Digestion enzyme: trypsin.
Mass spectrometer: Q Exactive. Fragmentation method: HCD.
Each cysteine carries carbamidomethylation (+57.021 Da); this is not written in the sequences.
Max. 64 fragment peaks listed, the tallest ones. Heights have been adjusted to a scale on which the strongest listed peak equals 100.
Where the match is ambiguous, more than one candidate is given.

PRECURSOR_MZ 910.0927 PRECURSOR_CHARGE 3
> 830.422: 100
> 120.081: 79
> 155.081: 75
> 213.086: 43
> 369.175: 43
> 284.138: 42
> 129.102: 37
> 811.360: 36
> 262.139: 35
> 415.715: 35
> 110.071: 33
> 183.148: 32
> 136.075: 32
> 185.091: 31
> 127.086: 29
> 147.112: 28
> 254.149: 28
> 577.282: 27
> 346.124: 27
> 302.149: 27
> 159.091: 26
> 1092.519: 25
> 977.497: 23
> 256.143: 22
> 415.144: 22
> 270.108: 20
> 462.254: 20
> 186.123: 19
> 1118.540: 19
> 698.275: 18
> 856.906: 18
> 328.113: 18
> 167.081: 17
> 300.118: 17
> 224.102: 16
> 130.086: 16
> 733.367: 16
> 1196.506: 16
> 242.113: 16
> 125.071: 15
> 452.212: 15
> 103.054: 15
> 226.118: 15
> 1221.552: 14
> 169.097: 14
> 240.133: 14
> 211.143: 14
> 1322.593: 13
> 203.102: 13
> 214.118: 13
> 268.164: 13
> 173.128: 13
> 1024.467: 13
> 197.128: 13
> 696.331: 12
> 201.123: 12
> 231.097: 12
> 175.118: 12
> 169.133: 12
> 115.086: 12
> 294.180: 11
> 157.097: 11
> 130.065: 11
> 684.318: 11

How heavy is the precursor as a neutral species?
2727.256 Da, which is the difference m/z − 1.00728 multiplied by 3.

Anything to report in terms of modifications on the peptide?
No, none to report.

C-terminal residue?
It is lysine (K).

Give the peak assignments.
y1	147.112
y2	262.139
y4	462.254
y5	577.282
y7	733.367
y8	830.422
y8(2+)	415.715
y9	977.497
y10	1092.519
y11	1221.552
y12	1322.593
b2	213.086
b3	328.113
b4	415.144
b6	698.275
b7	811.360
b9	1024.467
b11	1196.506
y1-18	129.102
y1-17	130.086
a2	185.091
a3	300.118
internal GP-28	127.086
internal GP	155.081
internal GV	157.097
internal TV-28	173.128
internal PL-28	183.148
internal NV-28	186.123
internal TV	201.123
internal TE-28	203.102
internal PL	211.143
internal NV	214.118
internal TE	231.097
internal PGV	254.149
internal PW-28	256.143
internal GPL	268.164
internal DGP	270.108
internal PW	284.138
internal FPG	302.149
internal TED	346.124
internal VDGP	369.175
internal PDSPWI	696.331
F immonium	120.081
W immonium	159.091

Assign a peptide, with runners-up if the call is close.
DPDSPWINVDGPLTEDFPGVDTVDK (very high)

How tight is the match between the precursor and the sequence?
The m/z calculates to 910.0923, so the error is +0.4 ppm.

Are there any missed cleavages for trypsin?
It has none.

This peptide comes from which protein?
long-chain-fatty-acid--CoA ligase (Bma-acs-4.1, A0A4E9F6P6), residues 78 to 102; it is shared, with other genes numbering 1.